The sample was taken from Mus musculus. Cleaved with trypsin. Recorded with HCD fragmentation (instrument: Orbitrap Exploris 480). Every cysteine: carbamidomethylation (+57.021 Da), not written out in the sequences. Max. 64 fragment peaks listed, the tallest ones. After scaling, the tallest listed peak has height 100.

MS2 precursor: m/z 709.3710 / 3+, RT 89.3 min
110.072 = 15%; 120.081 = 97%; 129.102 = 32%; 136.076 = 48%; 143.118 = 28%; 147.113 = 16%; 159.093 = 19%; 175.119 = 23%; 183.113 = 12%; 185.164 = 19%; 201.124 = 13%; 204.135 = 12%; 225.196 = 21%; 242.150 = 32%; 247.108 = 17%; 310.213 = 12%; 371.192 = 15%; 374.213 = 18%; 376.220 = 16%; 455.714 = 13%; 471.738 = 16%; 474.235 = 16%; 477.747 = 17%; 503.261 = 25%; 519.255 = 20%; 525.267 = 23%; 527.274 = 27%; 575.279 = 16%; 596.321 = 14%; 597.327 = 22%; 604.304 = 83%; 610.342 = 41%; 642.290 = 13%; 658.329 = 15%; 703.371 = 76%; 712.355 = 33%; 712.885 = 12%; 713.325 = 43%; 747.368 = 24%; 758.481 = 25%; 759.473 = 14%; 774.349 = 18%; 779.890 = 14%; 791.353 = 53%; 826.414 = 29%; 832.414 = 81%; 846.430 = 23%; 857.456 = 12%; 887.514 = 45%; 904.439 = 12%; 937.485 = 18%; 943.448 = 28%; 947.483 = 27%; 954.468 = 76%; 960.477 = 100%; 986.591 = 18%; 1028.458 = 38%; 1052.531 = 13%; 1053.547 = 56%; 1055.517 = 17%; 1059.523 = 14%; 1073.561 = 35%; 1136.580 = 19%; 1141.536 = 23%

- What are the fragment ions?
  960.477 y8, 604.304 y5, 832.414 y7, 954.468 b9, 703.371 y6, 1053.547 b10, 713.325 b7, 1073.561 y9, 826.414 b8, 943.448 y8-NH3, 503.261 y4, 175.119 y1, 525.267 b5, 374.213 y3, 471.738 y8-H2O^2, 371.192 int(LQE), 642.290 int(PDLQGM)

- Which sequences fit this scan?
  1. APDLQGMLQVLQEVTEAQR, 0.99